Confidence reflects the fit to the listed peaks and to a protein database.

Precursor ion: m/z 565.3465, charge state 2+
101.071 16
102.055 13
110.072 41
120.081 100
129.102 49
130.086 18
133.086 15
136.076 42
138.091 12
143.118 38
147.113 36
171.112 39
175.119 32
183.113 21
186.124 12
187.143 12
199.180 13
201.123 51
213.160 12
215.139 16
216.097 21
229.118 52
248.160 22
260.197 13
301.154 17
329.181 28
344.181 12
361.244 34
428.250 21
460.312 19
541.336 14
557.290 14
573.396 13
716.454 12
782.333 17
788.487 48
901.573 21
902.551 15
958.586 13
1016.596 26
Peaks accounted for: 147.113 [y1 +K], 248.160 [y2 +T], 361.244 [y3 +I], 460.312 [y4 +V], 573.396 [y5 +L], 788.487 [y7 +SQ], 901.573 [y8 +I], 1016.596 [y9 +D], 229.118 [b2 +ID], 557.290 [b5 +ISQ], 129.102 [y1-H2O], 130.086 [y1-NH3], 201.123 [a2], 329.181 [internal ISQ], 428.250 [internal SQLV], 101.071 [imm. Q]
Interpretation: IDISQLVITK 99%
Elemental formula: C51H92N12O16
Error: +2.7 ppm
Order not shown by the fragments: S4-Q5

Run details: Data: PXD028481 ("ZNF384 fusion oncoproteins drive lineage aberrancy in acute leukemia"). organism=Homo sapiens. Proteolysis was carried out with trypsin. Fragmentation: HCD; instrument: Q Exactive.